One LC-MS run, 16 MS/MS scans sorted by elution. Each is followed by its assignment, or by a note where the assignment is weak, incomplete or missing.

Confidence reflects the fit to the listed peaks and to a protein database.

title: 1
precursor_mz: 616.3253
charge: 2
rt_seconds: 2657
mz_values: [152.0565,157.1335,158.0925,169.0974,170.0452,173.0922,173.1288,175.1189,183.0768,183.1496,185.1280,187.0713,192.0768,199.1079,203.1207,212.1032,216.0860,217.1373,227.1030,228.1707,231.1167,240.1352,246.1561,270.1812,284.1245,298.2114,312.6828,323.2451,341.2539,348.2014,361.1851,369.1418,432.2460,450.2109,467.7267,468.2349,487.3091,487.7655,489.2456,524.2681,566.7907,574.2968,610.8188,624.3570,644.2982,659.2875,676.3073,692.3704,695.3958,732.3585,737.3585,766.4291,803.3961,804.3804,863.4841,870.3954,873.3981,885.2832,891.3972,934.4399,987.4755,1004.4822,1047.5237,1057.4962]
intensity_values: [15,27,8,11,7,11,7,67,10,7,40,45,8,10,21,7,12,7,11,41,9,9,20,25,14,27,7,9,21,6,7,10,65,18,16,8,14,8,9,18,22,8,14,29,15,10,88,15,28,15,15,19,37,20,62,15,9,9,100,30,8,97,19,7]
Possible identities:
1. VKISQPEGMSR - 0.99
Labelled peaks: 158.0925 = y1-17 | 175.1189 = y1 | 228.1707 = b2 | 284.1245 = internal-PEG | 323.2451 = b3-18 | 341.2539 = b3 | 450.2109 = y4 | 566.7907 = y10(2+) | 676.3073 = y6 | 891.3972 = y8 | 1004.4822 = y9

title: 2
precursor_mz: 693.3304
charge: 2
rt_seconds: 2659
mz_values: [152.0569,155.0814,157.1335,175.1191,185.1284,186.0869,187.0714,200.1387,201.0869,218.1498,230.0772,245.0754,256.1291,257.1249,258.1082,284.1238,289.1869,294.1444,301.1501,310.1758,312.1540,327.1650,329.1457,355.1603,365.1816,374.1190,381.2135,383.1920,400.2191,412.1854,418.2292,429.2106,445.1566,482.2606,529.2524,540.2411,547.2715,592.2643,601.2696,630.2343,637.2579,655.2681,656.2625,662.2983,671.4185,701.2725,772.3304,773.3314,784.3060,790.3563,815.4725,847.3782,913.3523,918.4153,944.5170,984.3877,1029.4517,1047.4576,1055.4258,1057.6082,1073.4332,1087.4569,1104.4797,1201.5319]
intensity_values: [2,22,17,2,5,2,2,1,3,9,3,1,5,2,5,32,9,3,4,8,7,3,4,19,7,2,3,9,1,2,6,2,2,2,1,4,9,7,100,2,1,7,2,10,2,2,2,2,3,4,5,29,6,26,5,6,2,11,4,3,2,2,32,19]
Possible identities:
1. ALPGEAGQDEEAAK - 0.99
Labelled peaks: 155.0814 = internal-PG | 157.1335 = a2 | 185.1284 = b2 | 186.0869 = internal-GQ | 187.0714 = internal-GE | 200.1387 = y2-18 | 201.0869 = internal-EA | 218.1498 = y2 | 245.0754 = internal-DE | 257.1249 = internal-AGQ | 258.1082 = internal-GEA | 284.1238 = internal-PGE | 289.1869 = y3 | 355.1603 = internal-PGEA | 374.1190 = internal-DEE | 400.2191 = y4-18 | 412.1854 = internal-PGEAG | 418.2292 = y4 | 445.1566 = internal-DEEA | 540.2411 = internal-PGEAGQ | 547.2715 = y5 | 592.2643 = y12-18(2+) | 601.2696 = y12(2+) | 662.2983 = y6 | 773.3314 = y7-17 | 790.3563 = y7 | 847.3782 = y8 | 918.4153 = y9 | 1029.4517 = y10-18 | 1047.4576 = y10 | 1087.4569 = y11-17 | 1104.4797 = y11 | 1201.5319 = y12
Likely co-fragmented peptide: GGDVIEGSPTAVKR, charge 2, m/z 693.37; its peaks: 175.1191 = y1 | 230.0772 = b3 | 329.1457 = b4 | 671.4185 = y6 | 815.4725 = y8 | 944.5170 = y9

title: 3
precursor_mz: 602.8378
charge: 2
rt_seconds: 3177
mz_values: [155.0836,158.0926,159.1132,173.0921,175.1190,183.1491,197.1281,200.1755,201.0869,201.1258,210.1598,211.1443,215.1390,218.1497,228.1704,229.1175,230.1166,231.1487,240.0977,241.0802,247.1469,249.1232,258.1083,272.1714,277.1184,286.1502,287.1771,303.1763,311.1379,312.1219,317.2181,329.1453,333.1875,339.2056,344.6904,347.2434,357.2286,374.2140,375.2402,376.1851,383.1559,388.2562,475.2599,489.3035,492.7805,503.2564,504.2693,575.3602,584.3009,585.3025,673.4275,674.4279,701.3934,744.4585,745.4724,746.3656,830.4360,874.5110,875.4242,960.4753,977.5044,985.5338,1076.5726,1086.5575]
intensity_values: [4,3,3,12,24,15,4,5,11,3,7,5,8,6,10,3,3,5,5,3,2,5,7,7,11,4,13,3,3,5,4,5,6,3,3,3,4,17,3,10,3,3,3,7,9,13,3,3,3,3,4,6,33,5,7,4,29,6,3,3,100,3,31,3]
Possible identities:
1. KVFEVVEAQR - 0.99
Labelled peaks: 158.0926 = y1-17 | 175.1190 = y1 | 200.1755 = a2 | 210.1598 = b2-18 | 211.1443 = b2-17 | 228.1704 = b2 | 229.1175 = internal-EV | 249.1232 = internal-FE-28 | 277.1184 = internal-FE | 286.1502 = y2-17 | 303.1763 = y2 | 347.2434 = a3 | 357.2286 = b3-18 | 374.2140 = y3 | 375.2402 = b3 | 376.1851 = internal-VFE | 503.2564 = y4 | 585.3025 = y5-17 | 701.3934 = y6 | 830.4360 = y7 | 960.4753 = y8-17 | 977.5044 = y8 | 1076.5726 = y9
Likely co-fragmented peptide: AEQEAAITAVAK, charge 2, m/z 601.32; its peaks: 201.0869 = b2 | 218.1497 = y2 | 317.2181 = y3 | 329.1453 = b3 | 388.2562 = y4 | 489.3035 = y5 | 673.4275 = y7 | 744.4585 = y8

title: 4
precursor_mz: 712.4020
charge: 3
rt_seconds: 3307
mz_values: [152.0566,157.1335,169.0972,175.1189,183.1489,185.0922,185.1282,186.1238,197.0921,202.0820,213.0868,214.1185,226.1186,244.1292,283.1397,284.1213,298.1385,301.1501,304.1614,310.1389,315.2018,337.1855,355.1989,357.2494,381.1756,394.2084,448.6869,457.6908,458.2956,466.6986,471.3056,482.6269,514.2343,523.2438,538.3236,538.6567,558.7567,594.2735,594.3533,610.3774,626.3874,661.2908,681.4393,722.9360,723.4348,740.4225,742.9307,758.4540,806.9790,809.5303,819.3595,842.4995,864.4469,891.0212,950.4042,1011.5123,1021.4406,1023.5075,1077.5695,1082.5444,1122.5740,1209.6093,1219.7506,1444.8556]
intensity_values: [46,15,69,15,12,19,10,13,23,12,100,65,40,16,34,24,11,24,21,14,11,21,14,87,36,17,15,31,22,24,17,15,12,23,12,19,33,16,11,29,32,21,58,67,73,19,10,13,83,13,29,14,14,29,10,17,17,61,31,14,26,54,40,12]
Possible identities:
1. AAPDPAPAPQPAEIKPIPARK - 0.90
Labelled peaks: 284.1213 = internal-APD | 298.1385 = internal-PAE | 310.1389 = internal-PDP | 337.1855 = internal-PAPA | 381.1756 = internal-APDP | 394.2084 = internal-PAPQ | 471.3056 = y4 | 523.2438 = b6 | 610.3774 = y11(2+) | 681.4393 = y6 | 722.9360 = y13(2+) | 723.4348 = y13(2+) isotope | 758.4540 = y14(2+) | 806.9790 = y15(2+) | 809.5303 = y7 | 842.4995 = y16(2+) | 891.0212 = y17(2+) | 1219.7506 = y11 | 1444.8556 = y13
Likely co-fragmented peptide: DRDYHGSTLAAMSAGGQDER, charge 3, m/z 712.98; its peaks: 175.1189 = y1 | 304.1614 = y2 | 661.2908 = y6 | 819.3595 = y8 | 950.4042 = y9 | 1021.4406 = y10

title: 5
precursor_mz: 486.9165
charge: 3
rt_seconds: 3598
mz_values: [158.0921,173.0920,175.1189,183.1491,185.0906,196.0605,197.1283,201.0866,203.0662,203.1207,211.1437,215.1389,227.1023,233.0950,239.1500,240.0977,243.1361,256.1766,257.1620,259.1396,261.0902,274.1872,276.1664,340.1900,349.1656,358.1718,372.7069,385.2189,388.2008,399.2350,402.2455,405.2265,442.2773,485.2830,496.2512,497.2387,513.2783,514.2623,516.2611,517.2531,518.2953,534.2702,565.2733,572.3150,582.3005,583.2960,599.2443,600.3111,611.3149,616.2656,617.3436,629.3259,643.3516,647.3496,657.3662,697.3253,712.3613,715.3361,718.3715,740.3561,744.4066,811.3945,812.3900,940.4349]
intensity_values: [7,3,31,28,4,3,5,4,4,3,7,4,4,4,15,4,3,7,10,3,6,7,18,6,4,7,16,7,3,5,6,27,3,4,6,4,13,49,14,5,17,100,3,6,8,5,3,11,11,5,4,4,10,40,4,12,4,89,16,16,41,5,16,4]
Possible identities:
1. VREQSDPIEMVR - 0.99
Labelled peaks: 158.0921 = y1-17 | 175.1189 = y1 | 183.1491 = internal-PI-28 | 203.0662 = internal-SD | 211.1437 = internal-PI | 215.1389 = internal-IE-28 | 233.0950 = internal-EM-28 | 239.1500 = b2-17 | 243.1361 = internal-IE | 256.1766 = b2 | 257.1620 = y2-17 | 261.0902 = internal-EM | 274.1872 = y2 | 349.1656 = b6-18(2+) | 358.1718 = b6(2+) | 372.7069 = y6(2+) | 385.2189 = b3 | 388.2008 = y3-17 | 405.2265 = y3 | 485.2830 = a4 | 496.2512 = b4-17 | 513.2783 = b4 | 516.2611 = y4-18 | 534.2702 = y4 | 572.3150 = a5 | 582.3005 = b5-18 | 600.3111 = b5 | 647.3496 = y5 | 697.3253 = b6-18 | 715.3361 = b6 | 744.4066 = y6 | 812.3900 = b7

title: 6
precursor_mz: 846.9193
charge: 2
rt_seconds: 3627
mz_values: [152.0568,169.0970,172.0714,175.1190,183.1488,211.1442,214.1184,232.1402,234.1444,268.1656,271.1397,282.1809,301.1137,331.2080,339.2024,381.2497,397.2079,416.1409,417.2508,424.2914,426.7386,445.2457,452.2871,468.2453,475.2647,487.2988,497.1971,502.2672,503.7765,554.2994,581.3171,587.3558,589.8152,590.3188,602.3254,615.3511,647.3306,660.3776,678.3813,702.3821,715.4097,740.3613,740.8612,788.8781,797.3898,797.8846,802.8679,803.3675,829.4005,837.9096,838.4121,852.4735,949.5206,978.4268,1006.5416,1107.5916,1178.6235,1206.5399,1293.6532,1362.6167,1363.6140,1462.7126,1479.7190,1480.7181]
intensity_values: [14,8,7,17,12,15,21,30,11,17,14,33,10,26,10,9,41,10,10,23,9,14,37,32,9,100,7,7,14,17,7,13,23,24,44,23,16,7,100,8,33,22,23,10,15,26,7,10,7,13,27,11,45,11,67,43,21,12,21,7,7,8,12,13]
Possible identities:
1. VNGEDATGPHLDGVVGR - 0.99
Labelled peaks: 172.0714 = internal-NG | 175.1190 = y1 | 214.1184 = b2 | 232.1402 = y2 | 271.1397 = b3 | 301.1137 = internal-NGE | 331.2080 = y3 | 416.1409 = internal-NGED | 426.7386 = y8(2+) | 475.2647 = y9(2+) | 487.2988 = y5 | 497.1971 = b5-18 | 503.7765 = y10(2+) | 554.2994 = y11(2+) | 589.8152 = y12(2+) | 590.3188 = y12(2+) isotope | 602.3254 = y6 | 647.3306 = y13(2+) | 715.4097 = y7 | 740.3613 = y15(2+) | 740.8612 = y15(2+) isotope | 788.8781 = y16-17(2+) | 797.3898 = y16(2+) | 797.8846 = y16(2+) isotope | 837.9096 = precursor-18(2+) | 838.4121 = precursor-17(2+) | 852.4735 = y8 | 949.5206 = y9 | 978.4268 = b10 | 1006.5416 = y10 | 1107.5916 = y11 | 1178.6235 = y12 | 1206.5399 = b12 | 1293.6532 = y13 | 1362.6167 = b14 | 1363.6140 = b14 isotope | 1479.7190 = y15 | 1480.7181 = y15 isotope

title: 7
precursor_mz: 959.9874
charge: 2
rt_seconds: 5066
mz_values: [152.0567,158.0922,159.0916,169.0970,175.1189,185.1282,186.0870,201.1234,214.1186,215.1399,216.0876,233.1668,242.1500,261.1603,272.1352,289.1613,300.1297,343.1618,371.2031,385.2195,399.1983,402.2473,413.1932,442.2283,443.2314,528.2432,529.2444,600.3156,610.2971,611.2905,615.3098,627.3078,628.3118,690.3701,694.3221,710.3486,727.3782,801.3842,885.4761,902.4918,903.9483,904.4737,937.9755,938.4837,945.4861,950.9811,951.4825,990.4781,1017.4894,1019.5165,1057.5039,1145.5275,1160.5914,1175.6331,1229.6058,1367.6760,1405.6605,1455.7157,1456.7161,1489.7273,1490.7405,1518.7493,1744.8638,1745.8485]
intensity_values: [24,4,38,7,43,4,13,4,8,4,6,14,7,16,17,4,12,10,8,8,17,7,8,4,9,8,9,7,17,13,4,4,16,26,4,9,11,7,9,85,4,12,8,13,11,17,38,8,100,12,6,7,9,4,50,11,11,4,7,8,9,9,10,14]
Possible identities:
1. IFWSRPDDQSATIINR - 0.90
Labelled peaks: 158.0922 = y1-17 | 159.0916 = immonium W | 175.1189 = y1 | 215.1399 = internal-TI | 233.1668 = a2 | 261.1603 = b2 | 272.1352 = y2-17 | 289.1613 = y2 | 385.2195 = y3-17 | 402.2473 = y3 | 615.3098 = y11(2+) | 690.3701 = b5 | 694.3221 = b12-17(2+) | 885.4761 = y8-17 | 902.4918 = y8 | 950.9811 = precursor-18(2+) | 951.4825 = precursor-17(2+) | 1017.4894 = b8 | 1145.5275 = b9 | 1229.6058 = y11 | 1455.7157 = y13-17 | 1456.7161 = y13-17 isotope | 1744.8638 = b15

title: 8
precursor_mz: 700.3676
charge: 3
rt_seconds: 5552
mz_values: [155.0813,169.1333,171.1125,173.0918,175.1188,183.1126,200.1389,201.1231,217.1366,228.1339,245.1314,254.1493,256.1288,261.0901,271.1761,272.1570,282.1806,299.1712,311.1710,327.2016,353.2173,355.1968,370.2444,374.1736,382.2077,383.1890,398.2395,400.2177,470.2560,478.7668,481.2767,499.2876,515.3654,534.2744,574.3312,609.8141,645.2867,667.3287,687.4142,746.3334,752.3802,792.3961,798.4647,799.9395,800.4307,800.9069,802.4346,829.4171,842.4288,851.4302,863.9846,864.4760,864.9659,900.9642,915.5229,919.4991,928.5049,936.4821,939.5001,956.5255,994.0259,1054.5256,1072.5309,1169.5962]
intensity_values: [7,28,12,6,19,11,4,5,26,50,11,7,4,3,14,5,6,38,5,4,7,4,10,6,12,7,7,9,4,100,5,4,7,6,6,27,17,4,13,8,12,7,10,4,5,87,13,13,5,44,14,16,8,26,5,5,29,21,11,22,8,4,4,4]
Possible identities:
1. AGVAVTPGLDFDPERGAGTLR - 0.99
Labelled peaks: 155.0813 = internal-PG | 171.1125 = internal-VA | 175.1188 = y1 | 183.1126 = internal-VT-18 | 200.1389 = a3 | 201.1231 = internal-VT | 228.1339 = b3 | 256.1288 = internal-TPG | 271.1761 = y2-17 | 299.1712 = b4 | 327.2016 = internal-GVAV | 355.1968 = internal-VTPG | 370.2444 = a5 | 383.1890 = internal-PGLD | 398.2395 = b5 | 470.2560 = y9-17(2+) | 478.7668 = y9(2+) | 481.2767 = b6-18 | 499.2876 = b6 | 574.3312 = y6 | 609.8141 = y11(2+) | 645.2867 = internal-PGLDFD | 667.3287 = y12(2+) | 752.3802 = y14(2+) | 792.3961 = y15-17(2+) | 800.9069 = y15(2+) | 842.4288 = y16-18(2+) | 851.4302 = y16(2+) | 900.9642 = y17(2+) | 936.4821 = y18(2+) | 939.5001 = y9-17 | 956.5255 = y9 | 1054.5256 = y10-17
Likely co-fragmented peptide: LMEMGGRPVTLLDGDIVRK, charge 3, m/z 700.72; its peaks: 245.1314 = b2 | 374.1736 = b3 | 515.3654 = y4 | 687.4142 = y6 | 915.5229 = y8 | 1072.5309 = b10

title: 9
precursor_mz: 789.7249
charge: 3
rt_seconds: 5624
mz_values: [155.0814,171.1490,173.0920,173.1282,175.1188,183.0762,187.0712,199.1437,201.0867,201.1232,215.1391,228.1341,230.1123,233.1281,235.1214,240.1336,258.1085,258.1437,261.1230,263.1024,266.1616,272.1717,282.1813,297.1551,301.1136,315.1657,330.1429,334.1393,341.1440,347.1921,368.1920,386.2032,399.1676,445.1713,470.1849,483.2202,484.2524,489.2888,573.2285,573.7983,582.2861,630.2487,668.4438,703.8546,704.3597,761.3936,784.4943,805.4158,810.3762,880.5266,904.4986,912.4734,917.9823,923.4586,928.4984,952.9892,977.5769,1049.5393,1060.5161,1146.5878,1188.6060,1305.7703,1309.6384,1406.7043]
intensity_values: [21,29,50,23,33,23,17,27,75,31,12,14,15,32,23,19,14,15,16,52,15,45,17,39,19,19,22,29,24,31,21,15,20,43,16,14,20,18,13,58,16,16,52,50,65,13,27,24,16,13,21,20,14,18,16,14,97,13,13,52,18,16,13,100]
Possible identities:
1. EAFDAGGISIPYPHSVEIHKEA - 0.90
Labelled peaks: 173.0920 = a2 | 183.0762 = b2-18 | 201.0867 = b2 | 228.1341 = internal-GGI | 240.1336 = internal-GIS-18 | 258.1437 = internal-GIS | 301.1136 = internal-DAGG | 315.1657 = internal-GGIS | 330.1429 = b3-18 | 334.1393 = internal-AFD | 347.1921 = y3 | 445.1713 = b4-18 | 484.2524 = y4 | 573.2285 = b6-18 | 573.7983 = y10(2+) | 630.2487 = b7-18 | 703.8546 = y12(2+) | 704.3597 = y12(2+) isotope | 912.4734 = y8 | 952.9892 = y18(2+) | 1049.5393 = y9 | 1146.5878 = y10 | 1309.6384 = y11 | 1406.7043 = y12

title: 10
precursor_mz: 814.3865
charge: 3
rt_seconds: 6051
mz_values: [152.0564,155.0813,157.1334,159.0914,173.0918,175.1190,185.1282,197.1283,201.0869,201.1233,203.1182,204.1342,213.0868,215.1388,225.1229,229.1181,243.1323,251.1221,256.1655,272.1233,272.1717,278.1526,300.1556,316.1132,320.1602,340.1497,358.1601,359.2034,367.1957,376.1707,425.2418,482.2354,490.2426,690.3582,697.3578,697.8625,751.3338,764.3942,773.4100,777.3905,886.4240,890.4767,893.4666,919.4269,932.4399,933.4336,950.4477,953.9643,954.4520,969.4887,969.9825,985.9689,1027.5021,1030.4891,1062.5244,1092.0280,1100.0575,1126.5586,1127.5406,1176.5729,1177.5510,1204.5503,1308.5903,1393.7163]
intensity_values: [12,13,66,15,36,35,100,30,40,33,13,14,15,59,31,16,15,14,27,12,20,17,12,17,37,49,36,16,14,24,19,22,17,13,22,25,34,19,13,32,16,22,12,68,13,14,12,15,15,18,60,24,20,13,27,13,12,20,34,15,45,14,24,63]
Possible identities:
1. ELDIAETEM[Oxidation]PGLMTLREEYGK - 0.90
Labelled peaks: 204.1342 = y2 | 215.1388 = a2 | 225.1229 = b2-18 | 243.1323 = b2 | 300.1556 = internal-DIA | 340.1497 = b3-18 | 358.1601 = b3 | 367.1957 = y3 | 697.3578 = y12(2+) | 697.8625 = y12(2+) isotope | 950.4477 = y16(2+) | 953.9643 = y17-64(2+) | 985.9689 = y17(2+) | 1126.5586 = y9 | 1393.7163 = y12

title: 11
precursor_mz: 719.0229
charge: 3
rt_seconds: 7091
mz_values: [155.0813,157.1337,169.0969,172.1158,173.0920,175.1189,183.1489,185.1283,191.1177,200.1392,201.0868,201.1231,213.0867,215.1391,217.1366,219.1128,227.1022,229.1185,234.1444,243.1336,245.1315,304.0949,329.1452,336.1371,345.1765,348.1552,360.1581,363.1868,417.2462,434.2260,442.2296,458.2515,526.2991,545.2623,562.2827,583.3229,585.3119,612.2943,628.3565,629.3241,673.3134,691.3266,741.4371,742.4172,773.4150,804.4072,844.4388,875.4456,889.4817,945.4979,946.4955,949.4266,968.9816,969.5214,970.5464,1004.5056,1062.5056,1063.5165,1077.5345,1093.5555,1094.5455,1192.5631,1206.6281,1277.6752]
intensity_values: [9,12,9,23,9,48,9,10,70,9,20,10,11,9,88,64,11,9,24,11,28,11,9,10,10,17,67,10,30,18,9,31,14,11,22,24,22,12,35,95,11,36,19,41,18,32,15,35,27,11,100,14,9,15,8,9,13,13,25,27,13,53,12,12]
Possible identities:
1. FAEADSEKALFAALEQAESK - 0.99
Labelled peaks: 157.1337 = internal-AL-28 | 173.0920 = y3-18(2+) | 185.1283 = internal-AL | 191.1177 = a2 | 200.1392 = internal-KA | 201.0868 = internal-AE | 215.1391 = internal-LE-28 | 219.1128 = b2 | 234.1444 = y2 | 243.1336 = internal-LE | 329.1452 = internal-EQA | 345.1765 = y3-18 | 348.1552 = b3 | 363.1868 = y3 | 434.2260 = y4 | 442.2296 = internal-ALEQ | 545.2623 = y5-17 | 562.2827 = y5 | 673.3134 = y6-18 | 691.3266 = y6 | 804.4072 = y7 | 875.4456 = y8 | 946.4955 = y9 | 949.4266 = b9 | 968.9816 = y18(2+) | 1004.5056 = y19(2+) | 1062.5056 = b10 | 1063.5165 = b10 isotope | 1093.5555 = y10 | 1192.5631 = b11-17 | 1206.6281 = y11 | 1277.6752 = y12
Likely co-fragmented peptide: MLDMGFIPDIER, charge 2, m/z 718.85; its peaks: 175.1189 = y1 | 245.1315 = b2 | 360.1581 = b3 | 417.2462 = y3 | 629.3241 = y5 | 889.4817 = y7 | 1077.5345 = y9

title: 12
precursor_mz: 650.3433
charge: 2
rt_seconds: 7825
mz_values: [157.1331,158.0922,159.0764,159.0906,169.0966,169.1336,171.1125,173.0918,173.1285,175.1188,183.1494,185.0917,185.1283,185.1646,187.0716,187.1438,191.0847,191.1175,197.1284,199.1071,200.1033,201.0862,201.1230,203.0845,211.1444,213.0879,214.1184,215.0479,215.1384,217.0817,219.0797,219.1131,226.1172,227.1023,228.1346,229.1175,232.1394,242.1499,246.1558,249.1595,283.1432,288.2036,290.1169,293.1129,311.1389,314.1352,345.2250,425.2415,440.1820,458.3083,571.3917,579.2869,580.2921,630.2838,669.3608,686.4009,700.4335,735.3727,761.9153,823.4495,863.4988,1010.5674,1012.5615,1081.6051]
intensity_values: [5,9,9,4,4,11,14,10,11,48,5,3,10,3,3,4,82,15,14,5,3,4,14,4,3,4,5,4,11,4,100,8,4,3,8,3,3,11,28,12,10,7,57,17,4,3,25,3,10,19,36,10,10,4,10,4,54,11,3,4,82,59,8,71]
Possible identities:
1. SMAFYELLGLR - 0.99
Labelled peaks: 158.0922 = y1-17 | 171.1125 = internal-LG | 175.1188 = y1 | 191.0847 = a2 | 191.1175 = internal-AF-28 | 203.0845 = internal-MA | 219.0797 = b2 | 219.1131 = internal-AF | 283.1432 = internal-FY-28 | 288.2036 = y2 | 290.1169 = b3 | 293.1129 = internal-YE | 311.1389 = internal-FY | 345.2250 = y3 | 440.1820 = internal-FYE | 458.3083 = y4 | 571.3917 = y5 | 700.4335 = y6 | 863.4988 = y7 | 1010.5674 = y8 | 1081.6051 = y9

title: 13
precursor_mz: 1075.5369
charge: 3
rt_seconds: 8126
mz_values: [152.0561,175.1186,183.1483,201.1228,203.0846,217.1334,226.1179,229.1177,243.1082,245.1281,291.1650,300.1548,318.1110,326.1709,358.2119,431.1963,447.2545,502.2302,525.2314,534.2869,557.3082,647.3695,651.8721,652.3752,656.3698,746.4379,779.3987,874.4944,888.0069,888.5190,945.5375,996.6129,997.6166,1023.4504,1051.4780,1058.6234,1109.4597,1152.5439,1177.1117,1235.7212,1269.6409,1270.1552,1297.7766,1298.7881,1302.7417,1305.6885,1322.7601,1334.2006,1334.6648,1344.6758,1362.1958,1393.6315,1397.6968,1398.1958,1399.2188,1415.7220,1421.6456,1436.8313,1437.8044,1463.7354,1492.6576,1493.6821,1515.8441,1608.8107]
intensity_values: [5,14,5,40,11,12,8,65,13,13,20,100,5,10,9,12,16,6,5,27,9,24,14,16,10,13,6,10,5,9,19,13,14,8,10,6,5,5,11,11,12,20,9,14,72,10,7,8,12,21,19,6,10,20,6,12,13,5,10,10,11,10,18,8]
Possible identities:
1. DLAMAGGAGQGGGAETHEVGGVPFLAQVLSGVSGK - 0.90
Labelled peaks: 201.1228 = a2 | 203.0846 = internal-AM | 217.1334 = internal-PF-28 | 229.1177 = b2 | 243.1082 = internal-GQG | 245.1281 = internal-PF | 291.1650 = y3 | 300.1548 = b3 | 358.2119 = internal-PFL | 431.1963 = b4 | 447.2545 = y5 | 502.2302 = b5 | 534.2869 = y6 | 557.3082 = internal-PFLAQ | 647.3695 = y7 | 651.8721 = y13(2+) | 652.3752 = y13(2+) isotope | 656.3698 = internal-PFLAQV | 746.4379 = y8 | 874.4944 = y9 | 945.5375 = y10 | 1058.6234 = y11 | 1177.1117 = y25(2+) | 1269.6409 = y27(2+) | 1302.7417 = y13 | 1362.1958 = y30(2+) | 1397.6968 = y31(2+) | 1398.1958 = y31(2+) isotope | 1515.8441 = y16

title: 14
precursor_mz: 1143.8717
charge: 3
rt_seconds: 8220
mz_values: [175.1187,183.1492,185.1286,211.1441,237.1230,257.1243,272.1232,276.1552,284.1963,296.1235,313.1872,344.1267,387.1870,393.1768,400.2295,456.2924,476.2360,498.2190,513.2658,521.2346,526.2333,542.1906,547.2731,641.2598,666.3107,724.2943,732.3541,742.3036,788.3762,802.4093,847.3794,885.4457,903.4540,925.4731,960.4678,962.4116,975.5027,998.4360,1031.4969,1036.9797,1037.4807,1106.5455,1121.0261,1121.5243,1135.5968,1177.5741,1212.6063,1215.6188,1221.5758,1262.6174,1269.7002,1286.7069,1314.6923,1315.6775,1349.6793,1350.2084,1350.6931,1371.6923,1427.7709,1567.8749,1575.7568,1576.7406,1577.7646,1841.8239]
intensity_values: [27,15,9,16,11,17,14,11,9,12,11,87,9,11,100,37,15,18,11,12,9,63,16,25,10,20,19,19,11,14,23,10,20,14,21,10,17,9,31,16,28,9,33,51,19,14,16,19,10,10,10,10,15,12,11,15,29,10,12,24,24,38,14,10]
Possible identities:
1. GVVFDTGGISLKPAAGMEDMTMDMGGAGVVAGTMR - 0.60
Labelled peaks: 175.1187 = y1 | 975.5027 = y11 | 1106.5455 = y12 | 1221.5758 = y13
Likely co-fragmented peptide: TYQQPLATPANWQTGQDVIVALALDNAAAEEK, charge 3, m/z 1142.91; its peaks: 276.1552 = y2 | 393.1768 = b3 | 476.2360 = y4 | 521.2346 = b4 | 547.2731 = y5 | 732.3541 = y7 | 802.4093 = b7 | 847.3794 = y8 | 903.4540 = b8 | 960.4678 = y9 | 1031.4969 = y10 | 1215.6188 = y12 | 1314.6923 = y13 | 1427.7709 = y14

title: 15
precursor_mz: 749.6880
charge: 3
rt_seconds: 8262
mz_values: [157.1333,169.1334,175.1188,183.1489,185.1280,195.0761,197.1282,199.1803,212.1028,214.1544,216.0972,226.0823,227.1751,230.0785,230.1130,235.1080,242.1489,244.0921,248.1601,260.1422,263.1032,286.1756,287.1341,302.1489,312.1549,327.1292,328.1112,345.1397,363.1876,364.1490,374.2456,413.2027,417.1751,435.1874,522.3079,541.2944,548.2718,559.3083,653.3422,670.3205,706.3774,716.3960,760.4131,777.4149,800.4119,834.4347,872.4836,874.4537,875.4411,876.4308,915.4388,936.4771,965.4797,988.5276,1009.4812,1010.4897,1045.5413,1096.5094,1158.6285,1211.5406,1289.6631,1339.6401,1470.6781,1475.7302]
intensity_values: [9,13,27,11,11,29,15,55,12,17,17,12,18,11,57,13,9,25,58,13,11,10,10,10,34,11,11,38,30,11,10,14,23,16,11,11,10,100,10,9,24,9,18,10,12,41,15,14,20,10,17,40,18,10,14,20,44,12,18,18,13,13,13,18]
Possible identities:
1. TQDFTAIMKDMMGAFPVDTK - 0.99
Labelled peaks: 212.1028 = b2-18 | 230.1130 = b2 | 248.1601 = y2 | 286.1756 = internal-TAI | 312.1549 = internal-PVD | 327.1292 = b3-18 | 328.1112 = b3-17 | 345.1397 = b3 | 363.1876 = y3 | 364.1490 = internal-DFT | 413.2027 = internal-PVDT | 435.1874 = internal-DFTA | 541.2944 = y5-18 | 559.3083 = y5 | 670.3205 = y12(2+) | 706.3774 = y6 | 777.4149 = y7 | 834.4347 = y8 | 965.4797 = y9 | 1009.4812 = y18(2+) | 1096.5094 = y10 | 1211.5406 = y11 | 1339.6401 = y12 | 1470.6781 = y13
Likely co-fragmented peptide: ILGSEGTLGEMLGLDAEWAKR, charge 3, m/z 749.39; its peaks: 175.1188 = y1 | 227.1751 = b2 | 760.4131 = y6 | 875.4411 = y7 | 1045.5413 = y9 | 1158.6285 = y10 | 1289.6631 = y11 | 1475.7302 = y13

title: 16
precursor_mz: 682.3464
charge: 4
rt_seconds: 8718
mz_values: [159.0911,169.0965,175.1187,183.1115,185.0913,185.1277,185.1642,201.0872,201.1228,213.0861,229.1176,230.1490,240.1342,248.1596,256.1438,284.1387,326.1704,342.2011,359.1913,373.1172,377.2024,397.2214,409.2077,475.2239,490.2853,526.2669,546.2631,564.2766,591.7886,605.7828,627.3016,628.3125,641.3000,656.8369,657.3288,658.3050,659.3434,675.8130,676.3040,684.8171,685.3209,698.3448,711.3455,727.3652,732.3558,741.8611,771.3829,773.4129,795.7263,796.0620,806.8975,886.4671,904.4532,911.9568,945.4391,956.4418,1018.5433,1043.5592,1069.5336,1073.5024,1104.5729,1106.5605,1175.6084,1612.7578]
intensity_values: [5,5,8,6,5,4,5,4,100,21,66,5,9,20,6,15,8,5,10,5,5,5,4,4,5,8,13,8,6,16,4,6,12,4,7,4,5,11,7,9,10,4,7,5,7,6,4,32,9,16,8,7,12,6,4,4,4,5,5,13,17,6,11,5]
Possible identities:
1. DLIPDLTHFYAQHASIMPWLETK - 0.90
Labelled peaks: 159.0911 = immonium W | 185.0913 = internal-PD-28 | 201.1228 = a2 | 213.0861 = internal-PD | 229.1176 = b2 | 230.1490 = y2-18 | 248.1596 = y2 | 256.1438 = internal-PW-28 | 284.1387 = internal-PW | 326.1704 = internal-IPD | 342.2011 = b3 | 359.1913 = y3-18 | 377.2024 = y3 | 397.2214 = internal-PWL | 490.2853 = y4 | 526.2669 = internal-PWLE | 564.2766 = internal-PDLTH | 656.8369 = y11(2+) | 659.3434 = y5-17 | 711.3455 = internal-PDLTHF | 773.4129 = y6 | 795.7263 = y20(3+) | 796.0620 = y20(3+) isotope | 904.4532 = y7 | 911.9568 = b16(2+) | 1104.5729 = y9 | 1175.6084 = y10

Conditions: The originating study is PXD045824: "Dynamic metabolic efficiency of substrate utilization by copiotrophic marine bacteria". Species listed for the study: Alteromonas macleodii and Ruegeria pomeroyi DSS-3. Recorded for this sample: strain: DSS-3; material: cells; medium: glucose + acetate. The digesting enzyme was trypsin. The data come from Orbitrap Fusion.